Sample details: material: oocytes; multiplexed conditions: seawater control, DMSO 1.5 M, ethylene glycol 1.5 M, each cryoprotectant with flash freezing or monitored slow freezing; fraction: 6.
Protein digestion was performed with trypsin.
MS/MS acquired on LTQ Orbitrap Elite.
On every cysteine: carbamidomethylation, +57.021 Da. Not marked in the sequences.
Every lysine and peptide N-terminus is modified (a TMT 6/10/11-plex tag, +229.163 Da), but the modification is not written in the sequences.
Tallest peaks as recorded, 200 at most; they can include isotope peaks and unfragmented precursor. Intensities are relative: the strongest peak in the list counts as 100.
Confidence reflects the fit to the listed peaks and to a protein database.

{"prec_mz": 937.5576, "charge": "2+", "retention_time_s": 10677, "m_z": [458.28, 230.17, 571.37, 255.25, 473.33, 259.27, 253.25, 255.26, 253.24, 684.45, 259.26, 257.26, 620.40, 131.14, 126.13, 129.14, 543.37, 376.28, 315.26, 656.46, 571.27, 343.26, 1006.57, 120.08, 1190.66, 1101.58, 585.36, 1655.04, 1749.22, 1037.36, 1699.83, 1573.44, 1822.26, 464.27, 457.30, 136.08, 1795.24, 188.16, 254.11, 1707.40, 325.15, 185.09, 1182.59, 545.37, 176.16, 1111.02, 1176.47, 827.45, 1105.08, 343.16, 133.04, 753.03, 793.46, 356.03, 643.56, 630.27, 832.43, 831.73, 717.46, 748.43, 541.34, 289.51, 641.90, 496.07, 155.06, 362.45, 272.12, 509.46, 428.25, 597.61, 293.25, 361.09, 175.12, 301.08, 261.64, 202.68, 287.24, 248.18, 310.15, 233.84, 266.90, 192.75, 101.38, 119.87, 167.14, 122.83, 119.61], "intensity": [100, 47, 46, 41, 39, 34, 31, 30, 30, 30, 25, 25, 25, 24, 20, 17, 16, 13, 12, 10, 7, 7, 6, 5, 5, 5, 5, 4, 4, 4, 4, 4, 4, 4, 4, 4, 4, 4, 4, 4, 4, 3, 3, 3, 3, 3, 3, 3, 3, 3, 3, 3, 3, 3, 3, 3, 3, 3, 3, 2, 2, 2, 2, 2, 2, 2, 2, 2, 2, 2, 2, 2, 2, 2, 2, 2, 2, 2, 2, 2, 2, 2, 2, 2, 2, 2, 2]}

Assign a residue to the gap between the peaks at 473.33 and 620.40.
A gap of 147.07 fits phenylalanine (F), residue mass 147.07.

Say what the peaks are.
- 376.28: y1 +K
- 473.33: y2 +P
- 620.40: y3 +F
- 1006.57: y7
- 1190.66: y9 +PS
- 343.26: b1 +L
- 458.28: b2 +D
- 571.37: b3 +L
- 684.45: b4 +I
- 315.26: a1
- 543.37: a3
- 656.46: a4
- 185.09: PS internal
- 254.11: PSS-H2O internal
- 272.12: PSS internal
- 343.16: PSSA internal
- 571.27: PSSALD internal
- 120.08: imm F
- 230.17: whole tag
- 126.13: tag reporter
- 129.14: tag reporter
- 131.14: tag reporter

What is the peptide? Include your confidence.
LDLIPSSALDFPK
Reliability: high

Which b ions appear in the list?
b1, b2, b3 and b4.

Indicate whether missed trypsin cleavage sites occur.
The peptide contains none.

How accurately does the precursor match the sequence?
From the calculated m/z, 937.5556, an error of +2.1 ppm follows.

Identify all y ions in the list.
y1, y2, y3, y7 and y9.